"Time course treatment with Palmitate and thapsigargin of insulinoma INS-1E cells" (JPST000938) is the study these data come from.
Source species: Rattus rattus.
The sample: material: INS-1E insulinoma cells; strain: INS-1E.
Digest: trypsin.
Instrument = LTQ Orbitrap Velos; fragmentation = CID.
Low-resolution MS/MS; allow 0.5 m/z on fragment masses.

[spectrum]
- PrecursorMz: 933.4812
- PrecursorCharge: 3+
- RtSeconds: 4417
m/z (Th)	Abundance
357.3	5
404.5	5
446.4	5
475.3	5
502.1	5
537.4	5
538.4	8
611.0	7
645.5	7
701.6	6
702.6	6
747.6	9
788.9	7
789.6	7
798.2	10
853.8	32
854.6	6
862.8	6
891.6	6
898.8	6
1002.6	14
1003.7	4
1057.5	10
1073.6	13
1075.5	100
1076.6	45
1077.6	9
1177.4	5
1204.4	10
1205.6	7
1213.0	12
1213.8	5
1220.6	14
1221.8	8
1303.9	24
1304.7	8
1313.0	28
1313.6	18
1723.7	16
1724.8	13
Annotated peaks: y9 (891.6), y11 (1075.5), y11++ (538.4), y12 (1204.4), y17++ (898.8), b1 (404.5), b2 (475.3), b8 (1002.6), b9 (1073.6), b9++ (537.4), b10 (1220.6), b10++ (611.0), b13++ (798.2), b14 (1723.7), b21++ (1177.4), b22++ (1213.0), b24++ (1313.0), y3-H2O (357.3), y11-H2O (1057.5), b13-H2O++ (788.9), b14-H2O++ (853.8), b24-H2O++ (1303.9), b8 iso1 (1003.7), y11 iso1 (1076.6), y12 iso1 (1205.6), b10 iso1 (1221.8), b14 iso1 (1724.8)
Top candidate: [iTRAQ8plex]-VASGQALAAFC[Carbamidomethyl]LTEPSSGSDVASIR
Confidence in the match: 90%
Mods: an iTRAQ 8-plex tag on the N-terminus and carbamidomethylation on C11 | Formula: C112[13C]7H196N33[15N]O41S | Calculated mass: 2797.4223 Da | Precursor error: -0.2 ppm | Share of listed intensity explained: 81% | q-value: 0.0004 | Observed mass: 2797.422 Da | Order not shown by the fragments: S3-A8, C11-T13, P15-S16, S17-V21, S23-I24